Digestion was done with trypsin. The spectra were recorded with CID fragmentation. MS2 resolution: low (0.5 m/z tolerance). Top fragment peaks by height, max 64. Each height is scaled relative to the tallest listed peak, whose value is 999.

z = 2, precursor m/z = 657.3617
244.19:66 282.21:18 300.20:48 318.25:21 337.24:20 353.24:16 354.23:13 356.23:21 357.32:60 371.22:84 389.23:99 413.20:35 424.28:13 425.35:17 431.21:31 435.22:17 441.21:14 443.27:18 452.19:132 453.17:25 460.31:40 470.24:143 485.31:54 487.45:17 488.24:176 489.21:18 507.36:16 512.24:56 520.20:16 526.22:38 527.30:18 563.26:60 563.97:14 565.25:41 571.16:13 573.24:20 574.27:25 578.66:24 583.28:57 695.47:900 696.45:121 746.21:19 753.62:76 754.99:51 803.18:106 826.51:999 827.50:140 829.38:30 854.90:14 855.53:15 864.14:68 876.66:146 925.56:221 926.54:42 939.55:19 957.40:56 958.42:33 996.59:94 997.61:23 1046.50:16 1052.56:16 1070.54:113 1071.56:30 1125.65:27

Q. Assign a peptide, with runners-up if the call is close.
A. STEAVMPIGALPK (0.99)

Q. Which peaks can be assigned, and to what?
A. y8 (826.51) | y7 (695.47) | y9 (925.56) | b5 (488.24) | b5-H2O (470.24) | y8 M+1 (827.50) | y7 M+1 (696.45) | b11 (1070.54) | b4 (389.23) | y10 (996.59) | b4-H2O (371.22) | y2 (244.19) | y11 2+ (563.26) | y3 (357.32) | b10 (957.40) | y5 (485.31) | b3-H2O (300.20) | y9 M+1 (926.54) | a5 (460.31) | b10 M+1 (958.42) | b11 M+1 (1071.56) | b8 (829.38) | y11 (1125.65) | y10 M+1 (997.61) | b3 (318.25) | b5 M+1 (489.21)